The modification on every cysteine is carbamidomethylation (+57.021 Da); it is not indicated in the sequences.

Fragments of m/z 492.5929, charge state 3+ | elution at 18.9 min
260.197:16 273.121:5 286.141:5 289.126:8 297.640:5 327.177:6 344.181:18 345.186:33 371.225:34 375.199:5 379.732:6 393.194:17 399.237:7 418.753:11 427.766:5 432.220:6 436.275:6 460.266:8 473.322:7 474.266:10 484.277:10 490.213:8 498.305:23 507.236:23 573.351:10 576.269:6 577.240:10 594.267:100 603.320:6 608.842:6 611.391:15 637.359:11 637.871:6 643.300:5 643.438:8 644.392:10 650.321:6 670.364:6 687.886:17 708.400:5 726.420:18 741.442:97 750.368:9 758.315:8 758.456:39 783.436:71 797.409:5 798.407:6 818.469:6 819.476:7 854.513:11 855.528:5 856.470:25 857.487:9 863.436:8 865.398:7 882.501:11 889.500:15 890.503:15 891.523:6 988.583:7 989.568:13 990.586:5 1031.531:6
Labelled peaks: 393.194 y3, 507.236 y4, 594.267 y5, 297.640 y5^2, 750.368 y7, 865.398 y8, 399.237 b3, 498.305 b4, 611.391 b5, 726.420 b6, 783.436 b7, 882.501 b8, 490.213 y4-NH3, 576.269 y5-H2O, 577.240 y5-NH3, 289.126 y5-NH3^2, 708.400 b6-H2O, 854.513 a8, 286.141 internal-LDG
Candidate: IREVLDGVSNSMR, probability 0.99
Theoretical neutral mass: 1474.7562 Da | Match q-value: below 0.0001 | Species: Myxococcus xanthus | Observed mass: 1474.757 Da | Stretches of unproven order: I1-E3, S11-R13

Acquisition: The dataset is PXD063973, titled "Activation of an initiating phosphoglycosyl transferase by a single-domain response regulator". The sample material stems from Myxococcus xanthus DK 1622. Recorded for this sample: strain: DK1622 background; material: cells. Proteins were proteolysed with trypsin. Acquisition: HCD on Orbitrap Exploris 480.